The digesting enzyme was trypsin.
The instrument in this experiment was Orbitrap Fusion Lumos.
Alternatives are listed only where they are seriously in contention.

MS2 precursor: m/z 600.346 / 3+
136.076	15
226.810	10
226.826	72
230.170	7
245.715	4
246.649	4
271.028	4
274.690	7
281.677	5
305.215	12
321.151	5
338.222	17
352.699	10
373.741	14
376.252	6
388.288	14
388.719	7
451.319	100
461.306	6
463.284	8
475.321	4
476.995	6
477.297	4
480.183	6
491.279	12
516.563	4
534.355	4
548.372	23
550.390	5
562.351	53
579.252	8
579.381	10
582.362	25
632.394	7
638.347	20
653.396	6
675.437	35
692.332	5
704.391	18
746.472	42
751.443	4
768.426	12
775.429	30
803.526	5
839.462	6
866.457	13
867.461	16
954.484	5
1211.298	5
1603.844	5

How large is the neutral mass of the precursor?
1798.016 Da, the result of (m/z minus 1.00728) times 3.

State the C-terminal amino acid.
Lysine (K).

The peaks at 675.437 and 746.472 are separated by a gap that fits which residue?
Measured gap 71.035 versus residue mass 71.037: a match to alanine (A).

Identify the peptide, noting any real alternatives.
(tmtpro)-GTVIAVDAN(deam)AMK(tmtpro)
Match probability: 99%
Lower-ranked matches: n/a

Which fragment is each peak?
- y(1), 451.319
- y(2), 582.362
- y(3), 653.396
- y(4), 768.426
- y(5), 839.462
- y(6), 954.484
- b(2), 463.284
- b(3), 562.351
- b(4), 675.437
- b(5), 746.472
- a(3), 534.355
- cleaved tag, 305.215

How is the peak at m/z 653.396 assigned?
The signal at m/z 653.396 is annotated y(3): the last 3 residues (AMK), charge 1+.

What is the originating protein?
Large ribosomal subunit protein uL24 (rplX, Q6MPB7), residues 23 to 34.

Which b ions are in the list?
b2, b3, b4 and b5.